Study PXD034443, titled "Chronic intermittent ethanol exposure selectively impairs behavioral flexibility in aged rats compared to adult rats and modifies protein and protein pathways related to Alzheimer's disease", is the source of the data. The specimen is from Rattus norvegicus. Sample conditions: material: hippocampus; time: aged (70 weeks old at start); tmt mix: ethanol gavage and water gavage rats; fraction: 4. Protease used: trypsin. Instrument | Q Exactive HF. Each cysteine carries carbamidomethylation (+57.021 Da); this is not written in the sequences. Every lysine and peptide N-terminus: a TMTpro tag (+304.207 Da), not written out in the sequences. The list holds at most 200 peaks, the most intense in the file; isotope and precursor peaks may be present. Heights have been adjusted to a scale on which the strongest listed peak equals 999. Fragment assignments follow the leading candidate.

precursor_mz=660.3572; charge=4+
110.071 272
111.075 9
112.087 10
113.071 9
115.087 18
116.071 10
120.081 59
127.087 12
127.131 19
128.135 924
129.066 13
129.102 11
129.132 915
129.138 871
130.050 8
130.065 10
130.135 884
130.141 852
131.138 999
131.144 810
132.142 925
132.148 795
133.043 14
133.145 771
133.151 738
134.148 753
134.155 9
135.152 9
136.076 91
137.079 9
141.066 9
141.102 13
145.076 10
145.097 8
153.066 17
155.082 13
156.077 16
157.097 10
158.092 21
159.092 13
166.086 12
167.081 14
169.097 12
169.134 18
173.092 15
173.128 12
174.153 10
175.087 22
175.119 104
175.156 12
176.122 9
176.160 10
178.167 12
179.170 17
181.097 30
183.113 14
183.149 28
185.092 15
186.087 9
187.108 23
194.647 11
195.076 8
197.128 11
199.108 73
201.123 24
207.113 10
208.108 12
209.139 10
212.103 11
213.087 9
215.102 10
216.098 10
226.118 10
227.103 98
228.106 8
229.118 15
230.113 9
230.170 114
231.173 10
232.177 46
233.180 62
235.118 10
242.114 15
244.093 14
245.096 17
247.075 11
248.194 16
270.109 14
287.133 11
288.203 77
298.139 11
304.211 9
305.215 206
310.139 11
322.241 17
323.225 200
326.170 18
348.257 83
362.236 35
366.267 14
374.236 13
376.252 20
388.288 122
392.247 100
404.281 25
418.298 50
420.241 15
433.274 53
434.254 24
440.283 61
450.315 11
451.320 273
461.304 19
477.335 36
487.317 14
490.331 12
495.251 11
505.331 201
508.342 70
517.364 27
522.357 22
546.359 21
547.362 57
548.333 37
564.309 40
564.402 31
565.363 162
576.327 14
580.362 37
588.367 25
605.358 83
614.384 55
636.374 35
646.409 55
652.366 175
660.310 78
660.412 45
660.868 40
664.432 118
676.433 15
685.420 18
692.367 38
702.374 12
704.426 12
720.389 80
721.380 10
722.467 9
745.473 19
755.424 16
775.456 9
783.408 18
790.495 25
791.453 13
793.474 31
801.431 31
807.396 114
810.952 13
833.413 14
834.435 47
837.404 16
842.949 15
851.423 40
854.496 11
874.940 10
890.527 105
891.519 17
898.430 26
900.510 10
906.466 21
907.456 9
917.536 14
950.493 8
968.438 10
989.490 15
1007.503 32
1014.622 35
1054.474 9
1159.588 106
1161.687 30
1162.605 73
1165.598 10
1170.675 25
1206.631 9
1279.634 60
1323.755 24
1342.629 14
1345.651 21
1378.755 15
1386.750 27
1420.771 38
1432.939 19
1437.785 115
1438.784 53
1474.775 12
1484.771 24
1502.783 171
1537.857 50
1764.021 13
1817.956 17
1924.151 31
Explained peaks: reporter ion at 127.131 | reporter ion at 128.135 | reporter ion at 129.132 | reporter ion at 129.138 | reporter ion at 130.135 | reporter ion at 130.141 | reporter ion at 131.138 | reporter ion at 131.144 | reporter ion at 132.142 | reporter ion at 132.148 | reporter ion at 133.145 | reporter ion at 133.151 | reporter ion at 134.148 | reporter ion at 134.155 | reporter ion at 135.152 | intact tag at 305.215 | PEV internal at 326.170 | b1 at 392.247 | y1 at 451.320 | a2 at 477.335 | b2-H2O at 487.317 | b2 at 505.331 | y2-NH3 at 548.333 | y2 at 565.363 | b3-CH4SO at 588.367 | DGK internal at 605.358 | b3 at 652.366 | y3 at 664.432 | GKDV internal at 704.426 | DGKD internal at 720.389 | b4 at 783.408 | y4 at 793.474 | b9++ at 801.431 | b5-CH4SO at 834.435 | b10++ at 874.940 | y5 at 890.527 | b5 at 898.430 | b7-CH4SO at 1323.755 | b8-CH4SO at 1438.784 | b8-H2O at 1484.771 | b8 at 1502.783 | b9-CH4SO at 1537.857
Shortlist:
* SIM(+15.99)MDGKDVM(+15.99)PEVNK (confidence 70%)
* SIMM(+15.99)DGKDVM(+15.99)PEVNK (confidence 25%)
Source protein: Glucose-6-phosphate isomerase (Gpi, Q6P6V0) | Taxon: Rattus norvegicus | Observed mass: 2637.400 Da